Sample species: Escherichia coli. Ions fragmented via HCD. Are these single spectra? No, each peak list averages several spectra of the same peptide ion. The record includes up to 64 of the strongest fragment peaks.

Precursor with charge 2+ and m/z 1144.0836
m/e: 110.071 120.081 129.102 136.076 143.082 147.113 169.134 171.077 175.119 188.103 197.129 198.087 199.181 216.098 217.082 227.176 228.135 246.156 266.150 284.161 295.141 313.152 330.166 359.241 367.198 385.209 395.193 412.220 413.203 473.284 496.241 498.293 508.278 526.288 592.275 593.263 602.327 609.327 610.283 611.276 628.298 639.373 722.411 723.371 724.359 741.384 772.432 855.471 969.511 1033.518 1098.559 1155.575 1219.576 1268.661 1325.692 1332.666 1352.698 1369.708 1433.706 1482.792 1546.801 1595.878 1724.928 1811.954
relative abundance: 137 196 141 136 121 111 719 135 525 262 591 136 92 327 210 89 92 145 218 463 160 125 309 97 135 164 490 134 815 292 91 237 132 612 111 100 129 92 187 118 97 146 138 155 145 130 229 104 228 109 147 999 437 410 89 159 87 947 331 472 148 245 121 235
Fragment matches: 1155.575 = y11-CH4SO, 1369.708 = y13-CH4SO, 413.203 = int. PVSE, 526.288 = int. PVSEL, 175.119 = y1, 395.193 = b4-NH3, 1482.792 = y14-CH4SO, 284.161 = int. PVS, 1219.576 = y11, 1268.661 = y12-CH4SO, 1433.706 = y13, 216.098 = b2, 330.166 = int. SEL, 473.284 = y4, 188.103 = a2, 1595.878 = y15-CH4SO, 1811.954 = y17-CH4SO, 772.432 = y7, 969.511 = y9-CH4SO, 266.150 = int. PVS-H2O, 385.209 = int. TPVS, 295.141 = b3-H2O, 1332.666 = y12, 723.371 = b7-H2O, 1546.801 = y14, 1098.559 = y10-CH4SO, 639.373 = int. PVSELI, 724.359 = b7-NH3, 246.156 = y2, 198.087 = b2-H2O, 412.220 = b4, 741.384 = b7, 602.327 = y5, 313.152 = b3, 1724.928 = y16-CH4SO, 1033.518 = y9, 855.471 = y8-CH4SO, 359.241 = y3, 628.298 = b6
Sequence: NTPVSELITLGENM(+15.99)GLENLAR
Certainty: very high
Alternative assignments: none close
Mods: oxidation on M14
Elemental formula: C96H163N27O35S
Calculated monoisotopic mass: 2286.1526 Da
Species: Escherichia coli
Residues whose order the peaks leave open: N1-T2, S5-E6, G11-E12, N13-M14, G15-L16